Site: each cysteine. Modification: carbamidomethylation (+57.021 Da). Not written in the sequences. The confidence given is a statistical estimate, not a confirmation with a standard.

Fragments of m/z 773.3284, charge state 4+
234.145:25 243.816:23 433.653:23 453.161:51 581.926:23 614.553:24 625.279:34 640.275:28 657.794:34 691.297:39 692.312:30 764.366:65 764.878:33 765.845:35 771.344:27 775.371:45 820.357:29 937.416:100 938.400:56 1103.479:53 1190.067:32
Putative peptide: EPEDSTSNQQTPDSIDKDGPEEPCAESK (tentative, 60%)
Fragment assignments: {"234.15": "y2", "453.16": "b4-18", "625.28": "y17^3", "820.36": "y7", "937.42": "y17^2", "1103.48": "y10"}

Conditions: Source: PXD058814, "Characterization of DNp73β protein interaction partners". The sample is from Homo sapiens. Conditions of this sample: strain: Saos-2; material: cells; extract: co-immunoprecipitate. Digestion enzyme: trypsin. Spectra were recorded on Q Exactive HF using HCD fragmentation.